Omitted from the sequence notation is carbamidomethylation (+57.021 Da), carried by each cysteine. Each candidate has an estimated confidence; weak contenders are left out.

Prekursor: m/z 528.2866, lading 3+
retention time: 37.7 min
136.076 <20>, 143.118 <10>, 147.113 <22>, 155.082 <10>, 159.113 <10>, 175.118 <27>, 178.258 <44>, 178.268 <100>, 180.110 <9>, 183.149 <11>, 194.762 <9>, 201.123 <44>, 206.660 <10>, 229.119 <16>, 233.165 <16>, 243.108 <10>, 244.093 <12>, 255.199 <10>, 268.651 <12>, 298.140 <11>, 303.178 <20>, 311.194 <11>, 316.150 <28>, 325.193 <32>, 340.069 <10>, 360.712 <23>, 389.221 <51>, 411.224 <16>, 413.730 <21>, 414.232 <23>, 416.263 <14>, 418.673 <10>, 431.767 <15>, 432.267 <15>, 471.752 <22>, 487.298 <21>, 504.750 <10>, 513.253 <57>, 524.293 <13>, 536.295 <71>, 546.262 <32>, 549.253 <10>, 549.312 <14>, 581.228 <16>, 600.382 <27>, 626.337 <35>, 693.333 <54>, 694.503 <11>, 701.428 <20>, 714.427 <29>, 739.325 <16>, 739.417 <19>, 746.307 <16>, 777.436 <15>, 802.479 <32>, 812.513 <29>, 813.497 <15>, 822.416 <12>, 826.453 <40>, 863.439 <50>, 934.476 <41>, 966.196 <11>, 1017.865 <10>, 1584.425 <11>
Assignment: LREHLAGLFNEQR
ID confidence: confident
PTMs: none | Theoretical neutral mass: 1581.8376 Da | Matched intensity: 29% | Backbone bonds with an ion: 8 of 12 | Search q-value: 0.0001 | Measured neutral mass: 1581.838 Da
Assigned peaks:
136.076 <20> <?>, 143.118 <10> <?>, 147.113 <22> <?>, 155.082 <10> <?>, 159.113 <10> <?>, 175.118 <27> <y1>, 178.258 <44> <?>, 178.268 <100> <?>, 180.110 <9> <?>, 183.149 <11> <?>, 194.762 <9> <?>, 201.123 <44> <?>, 206.660 <10> <?>, 229.119 <16> <?>, 233.165 <16> <?>, 243.108 <10> <?>, 244.093 <12> <?>, 255.199 <10> <?>, 268.651 <12> <b4(2+)>, 298.140 <11> <?>, 303.178 <20> <y2>, 311.194 <11> <?>, 316.150 <28> <?>, 325.193 <32> <b5(2+)>, 340.069 <10> <?>, 360.712 <23> <b6(2+)>, 389.221 <51> <b7(2+)>, 411.224 <16> <?>, 413.730 <21> <?>, 414.232 <23> <?>, 416.263 <14> <?>, 418.673 <10> <?>, 431.767 <15> <?>, 432.267 <15> <?>, 471.752 <22> <?>, 487.298 <21> <?>, 504.750 <10> <?>, 513.253 <57> <?>, 524.293 <13> <?>, 536.295 <71> <b4>, 546.262 <32> <y4>, 549.253 <10> <?>, 549.312 <14> <?>, 581.228 <16> <?>, 600.382 <27> <?>, 626.337 <35> <?>, 693.333 <54> <y5>, 694.503 <11> <?>, 701.428 <20> <?>, 714.427 <29> <?>, 739.325 <16> <?>, 739.417 <19> <?>, 746.307 <16> <?>, 777.436 <15> <b7>, 802.479 <32> <?>, 812.513 <29> <?>, 813.497 <15> <?>, 822.416 <12> <?>, 826.453 <40> <?>, 863.439 <50> <y7>, 934.476 <41> <y8>, 966.196 <11> <?>, 1017.865 <10> <?>, 1584.425 <11> <?>
Likely co-fragmented peptide: DLSLLSHGGR (2+), giving b2 229.119, b3 316.150, y5 513.253, y6 626.337, y7 739.417, y8 826.453

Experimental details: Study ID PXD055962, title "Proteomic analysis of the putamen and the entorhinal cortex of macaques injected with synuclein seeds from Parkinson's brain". Sample conditions: organism: Papio (baboon). Proteins were subjected to digestion with trypsin. Instrument = Orbitrap Fusion Lumos; fragmentation = HCD.